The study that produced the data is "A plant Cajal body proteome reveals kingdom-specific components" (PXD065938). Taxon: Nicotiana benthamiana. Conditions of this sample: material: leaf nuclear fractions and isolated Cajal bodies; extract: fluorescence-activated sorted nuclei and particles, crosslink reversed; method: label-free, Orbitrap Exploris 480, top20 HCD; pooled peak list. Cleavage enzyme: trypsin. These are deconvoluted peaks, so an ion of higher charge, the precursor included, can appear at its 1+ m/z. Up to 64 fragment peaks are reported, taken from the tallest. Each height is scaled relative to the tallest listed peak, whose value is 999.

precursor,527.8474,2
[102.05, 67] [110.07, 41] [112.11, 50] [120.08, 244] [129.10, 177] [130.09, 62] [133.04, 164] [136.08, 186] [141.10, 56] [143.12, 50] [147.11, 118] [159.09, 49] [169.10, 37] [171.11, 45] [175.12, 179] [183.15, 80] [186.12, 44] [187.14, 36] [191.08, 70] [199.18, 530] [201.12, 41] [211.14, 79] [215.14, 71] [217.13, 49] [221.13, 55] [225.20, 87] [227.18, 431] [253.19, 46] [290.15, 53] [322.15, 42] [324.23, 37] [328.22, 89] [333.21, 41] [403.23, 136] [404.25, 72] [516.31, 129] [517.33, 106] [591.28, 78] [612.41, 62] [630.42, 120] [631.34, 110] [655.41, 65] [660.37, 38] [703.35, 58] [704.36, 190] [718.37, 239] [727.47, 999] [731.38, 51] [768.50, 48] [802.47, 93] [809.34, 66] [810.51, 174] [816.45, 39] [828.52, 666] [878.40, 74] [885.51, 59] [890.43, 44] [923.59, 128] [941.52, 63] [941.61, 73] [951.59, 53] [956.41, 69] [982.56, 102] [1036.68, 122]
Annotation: 129.10 is y1-H2O | 130.09 is y1-NH3 | 147.11 is y1 | 183.15 is int(PL-CO) | 187.14 is int(LT-CO) | 199.18 is a2 | 211.14 is int(PL) | 215.14 is int(LT) | 227.18 is b2 | 324.23 is int(PLL) | 328.22 is b3 | 333.21 is y3 | 404.25 is y4 | 517.33 is y5 | 612.41 is y6-H2O | 630.42 is y6 | 727.47 is y7 | 810.51 is y8-H2O | 828.52 is y8 | 923.59 is y9-H2O | 941.61 is y9
Best candidate: LLTPLLASVK (very high, 99%)
Modified residues: none
Molecular formula: C50H91N11O13
Calculated monoisotopic mass: 1053.6798 Da
Mass error: +0.4 ppm
Explained intensity: 54%
Backbone bonds with an ion: 8 of 9
Peptide ends: one end was not made by the enzyme